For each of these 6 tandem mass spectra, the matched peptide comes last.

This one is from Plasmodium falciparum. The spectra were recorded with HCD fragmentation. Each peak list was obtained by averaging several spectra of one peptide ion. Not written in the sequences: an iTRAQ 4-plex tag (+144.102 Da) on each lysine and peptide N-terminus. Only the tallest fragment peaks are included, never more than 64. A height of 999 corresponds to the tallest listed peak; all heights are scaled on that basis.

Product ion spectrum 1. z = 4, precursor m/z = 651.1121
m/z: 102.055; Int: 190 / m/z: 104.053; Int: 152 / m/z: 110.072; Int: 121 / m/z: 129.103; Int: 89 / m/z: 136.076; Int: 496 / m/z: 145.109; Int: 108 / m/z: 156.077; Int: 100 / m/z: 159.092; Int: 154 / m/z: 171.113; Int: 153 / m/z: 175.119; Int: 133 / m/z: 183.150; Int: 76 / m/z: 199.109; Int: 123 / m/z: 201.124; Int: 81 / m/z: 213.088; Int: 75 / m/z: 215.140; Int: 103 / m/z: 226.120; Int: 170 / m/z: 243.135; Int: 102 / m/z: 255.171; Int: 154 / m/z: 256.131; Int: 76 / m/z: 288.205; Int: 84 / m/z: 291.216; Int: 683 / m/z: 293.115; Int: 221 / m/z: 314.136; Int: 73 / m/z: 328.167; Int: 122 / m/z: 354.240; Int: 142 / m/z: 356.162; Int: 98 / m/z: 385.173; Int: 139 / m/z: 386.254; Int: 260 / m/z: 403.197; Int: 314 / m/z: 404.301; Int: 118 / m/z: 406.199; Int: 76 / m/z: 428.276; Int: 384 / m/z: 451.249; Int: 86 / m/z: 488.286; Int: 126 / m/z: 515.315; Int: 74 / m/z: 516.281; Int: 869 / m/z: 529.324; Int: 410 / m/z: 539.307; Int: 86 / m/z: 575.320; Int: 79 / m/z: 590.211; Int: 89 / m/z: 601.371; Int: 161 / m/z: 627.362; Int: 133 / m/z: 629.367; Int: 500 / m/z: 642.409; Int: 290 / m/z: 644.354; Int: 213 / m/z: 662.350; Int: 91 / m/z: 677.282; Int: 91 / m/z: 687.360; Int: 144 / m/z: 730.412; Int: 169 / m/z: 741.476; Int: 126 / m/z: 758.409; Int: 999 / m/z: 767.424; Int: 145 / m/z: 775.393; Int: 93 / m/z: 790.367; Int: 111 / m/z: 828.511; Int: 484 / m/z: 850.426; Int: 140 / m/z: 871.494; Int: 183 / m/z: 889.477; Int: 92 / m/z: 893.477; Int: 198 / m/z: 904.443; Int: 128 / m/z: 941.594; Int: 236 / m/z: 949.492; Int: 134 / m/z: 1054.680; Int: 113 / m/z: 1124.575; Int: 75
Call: EELIELPTGEYELISVITHK (99%)
Residues whose order the peaks leave open: E1-E2, P7-E12
Fragment annotation: immonium E at 102.055, immonium H at 110.072, immonium Y at 136.076, tag ion at 145.109, int(PT-CO) at 171.113, int(PT) at 199.109, int(IS) at 201.124, int(IT) at 215.140, int(EL) at 243.135, int(PTG) at 256.131, y1 at 291.216, int(EY) at 293.115, int(PTGE) at 385.173, b2 at 403.197, int(YEL) at 406.199, y2 at 428.276, a3 at 488.286, b3 at 516.281, y3 at 529.324, a4 at 601.371, b4 at 629.367, y4 at 642.409, int(PTGEYE) at 677.282, a5 at 730.412, y5 at 741.476, b5 at 758.409, y6 at 828.511, b6 at 871.494, y7 at 941.594, y8 at 1054.680

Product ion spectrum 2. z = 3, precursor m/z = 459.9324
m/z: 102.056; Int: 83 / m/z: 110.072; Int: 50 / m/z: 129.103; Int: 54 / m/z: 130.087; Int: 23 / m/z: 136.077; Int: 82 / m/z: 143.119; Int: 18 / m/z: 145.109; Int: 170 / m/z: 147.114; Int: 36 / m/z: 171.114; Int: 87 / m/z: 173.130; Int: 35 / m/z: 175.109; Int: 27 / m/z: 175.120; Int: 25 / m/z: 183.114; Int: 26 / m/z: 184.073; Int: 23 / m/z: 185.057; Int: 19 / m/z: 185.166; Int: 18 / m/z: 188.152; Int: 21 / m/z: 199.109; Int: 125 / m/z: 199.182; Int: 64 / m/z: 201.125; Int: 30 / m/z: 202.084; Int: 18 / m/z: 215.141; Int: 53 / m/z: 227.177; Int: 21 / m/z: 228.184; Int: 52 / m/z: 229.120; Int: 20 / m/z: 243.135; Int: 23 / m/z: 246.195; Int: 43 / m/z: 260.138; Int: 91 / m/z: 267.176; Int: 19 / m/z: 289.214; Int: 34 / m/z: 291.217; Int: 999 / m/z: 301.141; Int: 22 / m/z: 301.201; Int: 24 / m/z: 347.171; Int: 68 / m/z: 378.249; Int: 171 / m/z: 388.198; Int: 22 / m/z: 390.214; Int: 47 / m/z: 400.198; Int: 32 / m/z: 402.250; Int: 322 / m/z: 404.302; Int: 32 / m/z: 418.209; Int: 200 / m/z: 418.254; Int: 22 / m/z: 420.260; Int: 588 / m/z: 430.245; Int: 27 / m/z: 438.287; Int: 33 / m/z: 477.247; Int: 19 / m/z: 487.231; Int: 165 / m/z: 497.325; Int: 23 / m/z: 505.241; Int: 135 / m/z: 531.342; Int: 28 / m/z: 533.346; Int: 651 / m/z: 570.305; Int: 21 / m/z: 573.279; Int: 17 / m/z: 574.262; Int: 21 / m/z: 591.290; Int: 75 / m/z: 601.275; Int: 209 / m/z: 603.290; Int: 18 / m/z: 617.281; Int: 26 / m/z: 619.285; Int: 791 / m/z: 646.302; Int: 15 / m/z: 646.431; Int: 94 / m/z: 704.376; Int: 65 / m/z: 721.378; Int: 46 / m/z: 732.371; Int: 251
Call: DSASNLLLEK (99%)
Residues whose order the peaks leave open: none
Fragment annotation: immonium E at 102.056, tag ion at 145.109, int(SN-H2O) at 184.073, int(LL-CO) at 199.182, int(SN) at 202.084, int(LE-CO) at 215.141, int(LL) at 227.177, int(LE) at 243.135, b1 at 260.138, y3++ at 267.176, y1 at 291.217, b2 at 347.171, a3 at 390.214, b3-H2O at 400.198, y2-H2O at 402.250, b3 at 418.209, y2 at 420.260, a4 at 477.247, b4-H2O at 487.231, b4 at 505.241, y3 at 533.346, a5 at 591.290, b5-H2O at 601.275, b5 at 619.285, y4 at 646.431, a6 at 704.376, b6 at 732.371

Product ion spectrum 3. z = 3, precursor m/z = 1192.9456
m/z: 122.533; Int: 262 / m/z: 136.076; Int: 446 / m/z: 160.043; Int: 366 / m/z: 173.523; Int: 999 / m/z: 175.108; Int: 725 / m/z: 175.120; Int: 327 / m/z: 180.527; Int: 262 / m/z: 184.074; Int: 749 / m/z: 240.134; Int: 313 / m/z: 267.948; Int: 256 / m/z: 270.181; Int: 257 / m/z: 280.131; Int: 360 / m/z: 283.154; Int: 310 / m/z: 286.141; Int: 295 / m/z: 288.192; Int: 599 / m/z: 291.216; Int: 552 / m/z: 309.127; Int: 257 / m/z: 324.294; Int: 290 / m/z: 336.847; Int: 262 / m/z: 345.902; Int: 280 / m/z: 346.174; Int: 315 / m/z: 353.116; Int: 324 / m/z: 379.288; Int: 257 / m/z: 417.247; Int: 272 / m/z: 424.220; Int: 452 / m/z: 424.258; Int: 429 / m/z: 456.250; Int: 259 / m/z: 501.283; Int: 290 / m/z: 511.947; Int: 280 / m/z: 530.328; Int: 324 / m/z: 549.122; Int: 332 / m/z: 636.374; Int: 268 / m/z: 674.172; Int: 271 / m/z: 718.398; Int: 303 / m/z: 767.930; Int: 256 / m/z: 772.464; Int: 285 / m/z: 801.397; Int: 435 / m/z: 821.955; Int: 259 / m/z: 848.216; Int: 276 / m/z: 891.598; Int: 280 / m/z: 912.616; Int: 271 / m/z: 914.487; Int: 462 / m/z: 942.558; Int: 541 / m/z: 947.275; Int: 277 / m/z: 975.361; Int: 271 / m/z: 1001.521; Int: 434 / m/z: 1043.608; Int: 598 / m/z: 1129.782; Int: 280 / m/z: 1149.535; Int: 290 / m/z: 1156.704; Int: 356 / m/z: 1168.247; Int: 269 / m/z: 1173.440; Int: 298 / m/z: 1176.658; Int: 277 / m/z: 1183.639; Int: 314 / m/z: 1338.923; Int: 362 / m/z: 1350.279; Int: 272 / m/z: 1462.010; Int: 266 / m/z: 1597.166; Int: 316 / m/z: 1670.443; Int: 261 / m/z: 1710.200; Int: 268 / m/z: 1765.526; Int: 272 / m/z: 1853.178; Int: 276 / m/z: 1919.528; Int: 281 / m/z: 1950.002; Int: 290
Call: DLQNWISSIGGM[+15.9949]VSSQELAEDLTGIEILLER (90%)
Residues whose order the peaks leave open: D1-Q3, N4-W5, S8-E20, G24-I25, E26-I27, L29-E30
Fragment annotation: y1 at 175.120, y3 at 417.247, b3 at 501.283, y4 at 530.328, y11++ at 636.374, y6 at 772.464, b5 at 801.397, b6 at 914.487, y8 at 942.558, b7 at 1001.521, y9 at 1043.608, y10 at 1156.704, b9-H2O at 1183.639

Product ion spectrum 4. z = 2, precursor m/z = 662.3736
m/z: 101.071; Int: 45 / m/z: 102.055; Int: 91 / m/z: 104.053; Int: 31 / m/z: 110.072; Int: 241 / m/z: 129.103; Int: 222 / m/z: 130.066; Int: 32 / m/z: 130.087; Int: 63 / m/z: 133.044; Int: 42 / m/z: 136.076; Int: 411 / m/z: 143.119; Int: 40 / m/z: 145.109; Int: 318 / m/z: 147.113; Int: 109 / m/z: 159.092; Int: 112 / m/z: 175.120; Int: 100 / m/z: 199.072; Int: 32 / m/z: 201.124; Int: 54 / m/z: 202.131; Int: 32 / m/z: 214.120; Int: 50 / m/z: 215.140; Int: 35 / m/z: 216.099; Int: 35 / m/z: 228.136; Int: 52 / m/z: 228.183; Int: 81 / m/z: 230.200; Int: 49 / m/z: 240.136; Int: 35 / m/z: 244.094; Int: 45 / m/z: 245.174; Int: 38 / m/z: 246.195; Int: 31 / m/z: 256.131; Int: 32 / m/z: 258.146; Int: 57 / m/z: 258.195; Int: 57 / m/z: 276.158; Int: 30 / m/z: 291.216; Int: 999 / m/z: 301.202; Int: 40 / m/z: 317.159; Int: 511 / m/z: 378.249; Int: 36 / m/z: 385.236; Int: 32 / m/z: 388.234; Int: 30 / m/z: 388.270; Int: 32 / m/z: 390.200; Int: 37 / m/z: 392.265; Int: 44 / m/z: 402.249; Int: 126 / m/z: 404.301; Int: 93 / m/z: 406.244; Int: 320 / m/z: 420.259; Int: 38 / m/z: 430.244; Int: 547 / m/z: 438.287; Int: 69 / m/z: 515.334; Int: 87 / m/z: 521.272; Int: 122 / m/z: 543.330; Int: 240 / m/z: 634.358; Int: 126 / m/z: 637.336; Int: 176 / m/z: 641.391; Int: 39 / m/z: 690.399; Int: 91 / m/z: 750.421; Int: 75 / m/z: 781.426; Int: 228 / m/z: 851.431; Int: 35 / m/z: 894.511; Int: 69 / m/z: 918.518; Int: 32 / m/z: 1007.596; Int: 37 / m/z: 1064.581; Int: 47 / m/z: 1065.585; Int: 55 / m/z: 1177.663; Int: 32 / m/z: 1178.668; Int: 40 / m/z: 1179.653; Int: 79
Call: GDLIFLDDK (99%)
Residues whose order the peaks leave open: none
Fragment annotation: tag ion at 145.109, b1 at 202.131, y1 at 291.216, b2 at 317.159, y2-H2O at 388.234, a3 at 402.249, y2 at 406.244, b3 at 430.244, a4 at 515.334, y3 at 521.272, b4 at 543.330, y4 at 634.358, b5 at 690.399, y5 at 781.426, y6 at 894.511, b7 at 918.518, y7 at 1007.596

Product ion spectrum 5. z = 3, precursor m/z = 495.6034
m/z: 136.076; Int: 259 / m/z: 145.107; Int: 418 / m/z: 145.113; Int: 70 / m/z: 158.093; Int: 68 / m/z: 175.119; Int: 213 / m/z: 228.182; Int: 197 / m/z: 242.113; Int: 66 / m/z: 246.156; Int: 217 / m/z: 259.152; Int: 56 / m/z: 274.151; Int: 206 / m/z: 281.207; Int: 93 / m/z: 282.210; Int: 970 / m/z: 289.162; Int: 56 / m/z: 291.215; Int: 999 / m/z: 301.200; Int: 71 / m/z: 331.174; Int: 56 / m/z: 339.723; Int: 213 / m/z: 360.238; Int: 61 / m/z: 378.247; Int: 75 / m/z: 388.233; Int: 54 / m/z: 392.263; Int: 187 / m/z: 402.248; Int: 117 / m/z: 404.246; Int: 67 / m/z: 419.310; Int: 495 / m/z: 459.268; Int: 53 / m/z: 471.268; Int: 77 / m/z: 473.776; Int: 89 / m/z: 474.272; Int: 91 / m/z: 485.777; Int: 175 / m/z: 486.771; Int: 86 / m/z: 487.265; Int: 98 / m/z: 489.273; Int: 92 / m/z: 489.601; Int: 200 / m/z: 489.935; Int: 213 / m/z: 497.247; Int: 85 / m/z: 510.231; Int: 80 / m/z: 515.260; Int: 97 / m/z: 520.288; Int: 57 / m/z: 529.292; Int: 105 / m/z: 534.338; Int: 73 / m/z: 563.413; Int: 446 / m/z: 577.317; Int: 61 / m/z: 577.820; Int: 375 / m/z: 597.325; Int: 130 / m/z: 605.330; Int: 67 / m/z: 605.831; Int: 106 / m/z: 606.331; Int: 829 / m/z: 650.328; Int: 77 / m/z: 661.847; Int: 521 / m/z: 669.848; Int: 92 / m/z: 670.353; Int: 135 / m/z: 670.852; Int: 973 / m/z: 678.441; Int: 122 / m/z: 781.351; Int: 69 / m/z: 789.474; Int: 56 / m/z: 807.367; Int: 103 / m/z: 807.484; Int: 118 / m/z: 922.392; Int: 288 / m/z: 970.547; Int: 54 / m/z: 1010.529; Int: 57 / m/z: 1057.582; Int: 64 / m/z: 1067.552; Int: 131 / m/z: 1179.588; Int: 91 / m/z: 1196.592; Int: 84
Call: EGPSYEDKK (99%)
Residues whose order the peaks leave open: none
Fragment annotation: immonium Y at 136.076, tag ion at 145.107, int(GPS) at 242.113, a1 at 246.156, b1 at 274.151, y2++ at 282.210, y1 at 291.215, b2 at 331.174, y3++ at 339.723, int(DK-CO) at 360.238, int(DK) at 388.233, y4++ at 404.246, y5++ at 485.777, a4 at 487.265, prec-H2O+++ at 489.601, prec-H2O+++ iso1 at 489.935, b4-H2O at 497.247, b4 at 515.260, y6-H2O++ at 520.288, y6++ at 529.292, y2 at 563.413, y7++ at 577.820, y8-H2O++ at 597.325, y8++ at 606.331, y3 at 678.441, y4-H2O at 789.474, b6 at 807.367, y4 at 807.484, b7 at 922.392, y5 at 970.547, y6 at 1057.582

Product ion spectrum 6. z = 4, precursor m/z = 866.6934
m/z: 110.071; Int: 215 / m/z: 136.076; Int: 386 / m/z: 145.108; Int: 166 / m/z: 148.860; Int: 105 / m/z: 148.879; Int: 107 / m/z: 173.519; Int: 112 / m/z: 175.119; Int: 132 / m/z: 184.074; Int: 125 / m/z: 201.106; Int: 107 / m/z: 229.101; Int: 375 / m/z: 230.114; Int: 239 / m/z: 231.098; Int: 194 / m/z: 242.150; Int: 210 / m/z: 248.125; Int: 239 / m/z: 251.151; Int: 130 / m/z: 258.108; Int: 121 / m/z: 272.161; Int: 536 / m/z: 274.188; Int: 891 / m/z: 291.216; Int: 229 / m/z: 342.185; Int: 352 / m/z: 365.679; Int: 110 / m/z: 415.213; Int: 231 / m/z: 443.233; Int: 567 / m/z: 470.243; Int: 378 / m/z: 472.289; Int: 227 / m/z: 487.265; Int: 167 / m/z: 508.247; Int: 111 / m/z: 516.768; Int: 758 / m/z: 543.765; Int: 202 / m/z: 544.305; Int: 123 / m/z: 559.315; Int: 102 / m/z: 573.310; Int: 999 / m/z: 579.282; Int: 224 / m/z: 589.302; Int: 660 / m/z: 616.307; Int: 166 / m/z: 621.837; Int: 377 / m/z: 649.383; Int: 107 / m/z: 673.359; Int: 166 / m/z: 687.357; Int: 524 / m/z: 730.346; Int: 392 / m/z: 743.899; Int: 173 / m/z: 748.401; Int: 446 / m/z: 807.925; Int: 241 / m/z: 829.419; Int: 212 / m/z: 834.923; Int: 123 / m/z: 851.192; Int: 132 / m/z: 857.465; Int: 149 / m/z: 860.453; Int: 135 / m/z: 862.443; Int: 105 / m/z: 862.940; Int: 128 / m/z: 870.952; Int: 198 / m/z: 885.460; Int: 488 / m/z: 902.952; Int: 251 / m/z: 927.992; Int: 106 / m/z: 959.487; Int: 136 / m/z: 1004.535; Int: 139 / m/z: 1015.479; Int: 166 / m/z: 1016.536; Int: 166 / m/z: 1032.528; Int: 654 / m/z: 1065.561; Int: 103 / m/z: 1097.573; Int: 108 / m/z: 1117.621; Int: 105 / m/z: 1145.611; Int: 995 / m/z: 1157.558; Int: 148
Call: DLNENVADAALYLLHIFM[+15.9949]NKQENNDVR (90%)
Residues whose order the peaks leave open: D1-N3, A7-D8, Y12-L13, H15-D25
Fragment annotation: immonium H at 110.071, immonium Y at 136.076, tag ion at 145.108, y1 at 175.119, int(ADA) at 258.108, y2 at 274.188, b3 at 487.265, b4 at 616.307, b5 at 730.346, b6 at 829.419, prec-NH3++++ at 862.443, y13-CH4SO++ at 870.952, y13++ at 902.952, y14++ at 959.487, b8 at 1015.479, y16-CH4SO++ at 1065.561, y16++ at 1097.573, b10 at 1157.558